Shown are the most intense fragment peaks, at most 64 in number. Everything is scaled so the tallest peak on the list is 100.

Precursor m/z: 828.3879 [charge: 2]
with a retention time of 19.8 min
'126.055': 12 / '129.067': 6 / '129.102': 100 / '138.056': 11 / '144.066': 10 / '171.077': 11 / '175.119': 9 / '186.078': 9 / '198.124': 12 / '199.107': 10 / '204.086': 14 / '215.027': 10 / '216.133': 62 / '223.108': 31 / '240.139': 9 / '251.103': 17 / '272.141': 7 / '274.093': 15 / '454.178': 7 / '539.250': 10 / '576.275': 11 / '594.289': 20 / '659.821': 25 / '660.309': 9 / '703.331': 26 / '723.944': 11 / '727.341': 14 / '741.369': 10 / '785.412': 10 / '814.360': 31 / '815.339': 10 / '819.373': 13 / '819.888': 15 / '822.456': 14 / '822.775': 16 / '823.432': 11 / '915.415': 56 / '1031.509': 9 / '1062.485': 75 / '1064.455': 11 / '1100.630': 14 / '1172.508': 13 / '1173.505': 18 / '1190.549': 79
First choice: SYSKQFTSSTSYNR
Certainty: confident, 99%
Modifications: none
Molecular formula: C71H106N20O26
Calculated mass: 1654.7587 Da
Bond coverage: 9 of 13
Protein match: Fibrinogen alpha chain (FGA, P02671)
Observed mass: 1654.761 Da
Residues the ladder does not order: S1-Y2, S9-T10, S11-N13
What each peak is:
175.119 → y1
539.250 → y4
727.341 → y6
814.360 → y7
915.415 → y8
1062.485 → y9
1190.549 → y10
659.821 → y11 2+
703.331 → y12 2+
251.103 → b2
594.289 → b5
741.369 → b6
272.141 → y2-NH3
1172.508 → y10-H2O
1173.505 → y10-NH3
576.275 → b5-H2O
223.108 → a2
819.373 → precursor-H2O 2+
819.888 → precursor-NH3 2+
198.124 → int. SK-H2O
216.133 → int. SK

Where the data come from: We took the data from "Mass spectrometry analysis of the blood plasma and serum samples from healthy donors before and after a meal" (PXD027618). Sample: Homo sapiens. Healthy donors gave serum before a meal and 3, 5, 7 and 9 h after a meal to follow how microbiota-derived (non-human) peptides in the bloodstream change over time after food intake. Serum peptidomes were searched against a combined human and human-microbiota protein database. Sample conditions: material: blood serum; clinical group: healthy; extract: endogenous peptides (below 10 kDa ultrafiltrate, C18 desalted). Digestion enzyme: none used. Acquisition instrument: Q Exactive HF.